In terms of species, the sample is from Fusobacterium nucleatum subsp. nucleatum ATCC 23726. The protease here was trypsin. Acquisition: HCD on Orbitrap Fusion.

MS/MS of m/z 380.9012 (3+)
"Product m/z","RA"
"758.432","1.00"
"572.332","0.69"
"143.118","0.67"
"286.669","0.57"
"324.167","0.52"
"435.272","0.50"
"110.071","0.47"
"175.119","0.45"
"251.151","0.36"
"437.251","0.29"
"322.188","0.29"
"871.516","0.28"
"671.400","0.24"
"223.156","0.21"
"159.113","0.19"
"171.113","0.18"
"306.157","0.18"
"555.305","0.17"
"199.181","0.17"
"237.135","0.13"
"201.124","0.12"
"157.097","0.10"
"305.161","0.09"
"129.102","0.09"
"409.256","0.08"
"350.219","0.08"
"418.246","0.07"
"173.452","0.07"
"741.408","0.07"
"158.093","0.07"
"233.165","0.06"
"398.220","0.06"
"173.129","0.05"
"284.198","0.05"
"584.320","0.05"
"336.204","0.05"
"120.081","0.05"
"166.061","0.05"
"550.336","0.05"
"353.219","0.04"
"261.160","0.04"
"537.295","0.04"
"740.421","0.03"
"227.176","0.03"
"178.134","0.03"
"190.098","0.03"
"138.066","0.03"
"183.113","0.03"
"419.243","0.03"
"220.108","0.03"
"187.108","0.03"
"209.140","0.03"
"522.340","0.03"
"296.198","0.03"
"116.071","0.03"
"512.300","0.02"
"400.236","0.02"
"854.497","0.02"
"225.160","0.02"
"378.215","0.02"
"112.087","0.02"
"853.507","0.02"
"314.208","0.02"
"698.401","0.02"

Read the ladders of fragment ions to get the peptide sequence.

In neutral form, the 3+ precursor at m/z 380.9012 has a mass of 1139.682 Da.

y ladder, read from the C-terminal end, beginning with water plus a proton (19.018):
y1 175.119: +156.101 = R
y2 322.188: +147.069 = F
y3 435.272: +113.084 = L/I
y4 572.332: +137.060 = H
y5 671.400: +99.068 = V
y6 758.432: +87.032 = S
y7 871.516: +113.084 = L/I
The last y ion falls 269.17 short of MH+, which corresponds to possibly L/I + R (order not shown)

So far the sequence reads {269.17}LSVHLFR, with masses in place of the unread parts. L = Leu or Ile.

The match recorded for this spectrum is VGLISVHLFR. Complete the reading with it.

269.17 = VGL (calculated 269.174)
The whole peptide comes to 1139.682 Da, against 1139.682 measured.

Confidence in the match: confident
Peaks accounted for:
- y6, 758.432
- y4, 572.332
- internal GL-CO, 143.118
- y4++, 286.669
- internal SVH, 324.167
- y3, 435.272
- imm(H), 110.071
- y1, 175.119
- internal HL, 251.151
- internal ISVH, 437.251
- y2, 322.188
- y7, 871.516
- y5, 671.400
- internal HL-CO, 223.156
- internal SV-CO, 159.113
- internal GL, 171.113
- internal SVH-H2O, 306.157
- y4-NH3, 555.305
- internal LI-CO, 199.181
- internal VH, 237.135
- internal IS, 201.124
- b2, 157.097
- y2-NH3, 305.161
- a2, 129.102
- internal VHL, 350.219
- y3-NH3, 418.246
- y6-NH3, 741.408
- y1-NH3, 158.093
- internal LF-CO, 233.165
- internal HLF, 398.220
- internal IS-CO, 173.129
- internal GLI, 284.198
- y5++, 336.204
- imm(F), 120.081
- internal LF, 261.160
- y6-H2O, 740.421
- internal LI, 227.176
- internal IS-H2O, 183.113
- internal SV, 187.108
- internal VH-CO, 209.140
- internal LIS-H2O, 296.198
- y7-NH3, 854.497
- imm(R-NH3), 112.087
- y7-H2O, 853.507
- internal LIS, 314.208